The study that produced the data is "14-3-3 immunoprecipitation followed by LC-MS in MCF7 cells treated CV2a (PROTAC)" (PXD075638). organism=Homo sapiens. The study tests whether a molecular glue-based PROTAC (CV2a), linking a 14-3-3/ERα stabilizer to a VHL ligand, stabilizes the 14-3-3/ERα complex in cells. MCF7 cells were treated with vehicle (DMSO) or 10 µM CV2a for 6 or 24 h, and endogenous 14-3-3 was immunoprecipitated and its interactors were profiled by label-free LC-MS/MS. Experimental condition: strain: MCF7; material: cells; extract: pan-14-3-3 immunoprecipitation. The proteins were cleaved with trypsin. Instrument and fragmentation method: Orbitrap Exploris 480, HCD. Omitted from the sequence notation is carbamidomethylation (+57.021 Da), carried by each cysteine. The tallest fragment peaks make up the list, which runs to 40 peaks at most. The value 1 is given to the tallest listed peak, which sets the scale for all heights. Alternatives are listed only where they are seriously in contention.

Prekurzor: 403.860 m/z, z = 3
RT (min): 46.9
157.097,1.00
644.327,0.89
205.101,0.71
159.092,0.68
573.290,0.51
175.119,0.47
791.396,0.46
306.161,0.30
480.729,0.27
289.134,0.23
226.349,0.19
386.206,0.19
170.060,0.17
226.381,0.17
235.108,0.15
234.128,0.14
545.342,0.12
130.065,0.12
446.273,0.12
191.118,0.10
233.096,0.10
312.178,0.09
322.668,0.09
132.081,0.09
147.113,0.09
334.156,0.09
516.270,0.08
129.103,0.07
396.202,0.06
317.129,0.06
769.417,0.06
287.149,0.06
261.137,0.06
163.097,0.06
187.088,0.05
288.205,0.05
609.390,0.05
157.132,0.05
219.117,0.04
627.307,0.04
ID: TMWFAGGFHR
Certainty: 0.99
Formula: C57H76N16O12S; Monoisotopic mass: 1208.5549 Da; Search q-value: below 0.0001; From protein: Lysophosphatidylcholine acyltransferase 1 (LPCAT1, Q8NF37); Residues: 105-114; Observed mass: 1208.558 Da; Order not shown by the fragments: T1-M2, G7-F8
Explained peaks: 159.092 immonium W | 175.119 y1 | 205.101 a2 | 233.096 b2 | 287.149 y5^2 | 306.161 int. WF-CO | 312.178 y2 | 322.668 y6^2 | 334.156 int. WF | 396.202 y7^2 | 480.729 y8-NH3^2 | 516.270 y4 | 573.290 y5 | 627.307 y6-NH3 | 644.327 y6 | 791.396 y7